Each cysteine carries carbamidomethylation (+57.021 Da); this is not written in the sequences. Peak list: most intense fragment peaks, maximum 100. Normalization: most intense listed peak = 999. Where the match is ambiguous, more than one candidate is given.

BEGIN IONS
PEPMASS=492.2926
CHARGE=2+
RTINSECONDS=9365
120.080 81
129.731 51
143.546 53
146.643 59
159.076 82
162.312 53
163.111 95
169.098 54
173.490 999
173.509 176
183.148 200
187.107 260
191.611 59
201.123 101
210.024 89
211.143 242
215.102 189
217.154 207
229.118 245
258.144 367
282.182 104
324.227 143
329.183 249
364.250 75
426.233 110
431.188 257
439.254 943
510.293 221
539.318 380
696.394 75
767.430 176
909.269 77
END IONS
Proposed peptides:
- TGVAPIIDVV, probability 99%
Chemical formula: C45H78N10O14 | Monoisotopic mass: 982.5699 Da | Precursor error: +0.8 ppm | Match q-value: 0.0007 | Measured neutral mass: 982.571 Da | Cleavage: one end was not made by the enzyme | Order not fixed by the main ion series: T1-G2, I7-D8
Labelled peaks: 439.254 -> int. PIID, 539.318 -> b6, 258.144 -> b3, 329.183 -> b4, 217.154 -> y2, 767.430 -> b8, 324.227 -> int. PII, 426.233 -> b5, 282.182 -> int. API, 159.076 -> b2

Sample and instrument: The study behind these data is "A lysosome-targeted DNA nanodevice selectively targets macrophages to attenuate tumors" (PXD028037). Taxon: Mus musculus. Digested with trypsin. The measurements used Orbitrap Fusion Lumos as the mass spectrometer and HCD for fragmentation.